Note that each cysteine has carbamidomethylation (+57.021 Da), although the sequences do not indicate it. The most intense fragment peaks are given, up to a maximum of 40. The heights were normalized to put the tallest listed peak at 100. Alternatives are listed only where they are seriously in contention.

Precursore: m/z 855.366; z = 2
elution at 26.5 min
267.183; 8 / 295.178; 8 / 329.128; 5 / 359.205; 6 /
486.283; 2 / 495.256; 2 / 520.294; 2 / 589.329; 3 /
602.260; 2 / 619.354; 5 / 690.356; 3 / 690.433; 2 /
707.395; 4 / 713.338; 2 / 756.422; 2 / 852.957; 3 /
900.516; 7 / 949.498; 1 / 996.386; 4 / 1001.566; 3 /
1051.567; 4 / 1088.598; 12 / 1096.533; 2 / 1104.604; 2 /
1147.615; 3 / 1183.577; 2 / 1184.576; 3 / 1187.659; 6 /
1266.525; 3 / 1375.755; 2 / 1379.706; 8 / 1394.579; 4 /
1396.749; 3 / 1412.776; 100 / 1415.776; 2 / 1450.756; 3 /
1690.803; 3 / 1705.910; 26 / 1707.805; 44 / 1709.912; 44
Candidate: WQEGNVFSCSVMHE - 50%; else another sequence or form - 50%
Measured neutral mass: 1708.717 Da
Explained peaks: y(5) (602.260), y(8) (996.386), y(11) (1266.525)

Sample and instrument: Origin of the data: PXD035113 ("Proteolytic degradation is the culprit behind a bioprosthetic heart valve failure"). Biological source: Homo sapiens. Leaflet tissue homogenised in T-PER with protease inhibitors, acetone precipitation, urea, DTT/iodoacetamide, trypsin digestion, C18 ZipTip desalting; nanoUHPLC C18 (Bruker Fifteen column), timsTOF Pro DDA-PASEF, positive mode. Digestion protease: trypsin.